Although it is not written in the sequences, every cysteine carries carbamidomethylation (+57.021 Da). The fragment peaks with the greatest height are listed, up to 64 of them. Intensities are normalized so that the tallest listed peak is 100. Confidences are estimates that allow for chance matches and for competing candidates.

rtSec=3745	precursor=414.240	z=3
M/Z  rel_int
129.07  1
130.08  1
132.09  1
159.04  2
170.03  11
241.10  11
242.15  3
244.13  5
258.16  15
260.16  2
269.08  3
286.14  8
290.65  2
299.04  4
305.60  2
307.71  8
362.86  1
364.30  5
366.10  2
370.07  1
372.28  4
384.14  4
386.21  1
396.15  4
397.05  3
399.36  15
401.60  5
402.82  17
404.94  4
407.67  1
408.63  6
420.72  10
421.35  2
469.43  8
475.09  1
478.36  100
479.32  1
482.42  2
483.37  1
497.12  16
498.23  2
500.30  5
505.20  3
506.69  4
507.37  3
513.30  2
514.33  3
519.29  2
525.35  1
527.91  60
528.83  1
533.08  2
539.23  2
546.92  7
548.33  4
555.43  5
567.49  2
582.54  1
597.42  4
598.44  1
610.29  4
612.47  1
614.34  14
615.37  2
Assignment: WVDLLNQKPK
Posterior probability: 0.99
Competing matches: none
PTMs: none
Calculated mass: 1239.6976 Da
Bond coverage: 8 of 9
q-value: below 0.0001
Organism: Staphylococcus aureus
Peak annotations: 244.13 y2, 258.16 a2, 286.14 b2, 307.71 y5 2+, 364.30 y6 2+, 372.28 y3, 420.72 y7 2+, 478.36 y8 2+, 500.30 y4, 514.33 b4, 527.91 y9 2+, 614.34 y5, 615.37 y5 13C

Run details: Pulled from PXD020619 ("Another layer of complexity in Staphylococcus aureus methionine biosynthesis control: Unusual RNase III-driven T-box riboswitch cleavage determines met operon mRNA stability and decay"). Species: Staphylococcus aureus subsp. aureus str. Newman. The sample: strain: Newman; material: cells; medium: chemically defined medium without methionine; treatment: methionine addition after methionine deprivation; dose: 10 mM methionine; time: 240 min after methionine addition; method: Orbitrap Elite, label-free. Digestion: trypsin. How were the ions fragmented? By CID. Expect fragment mass errors of up to 0.5 m/z.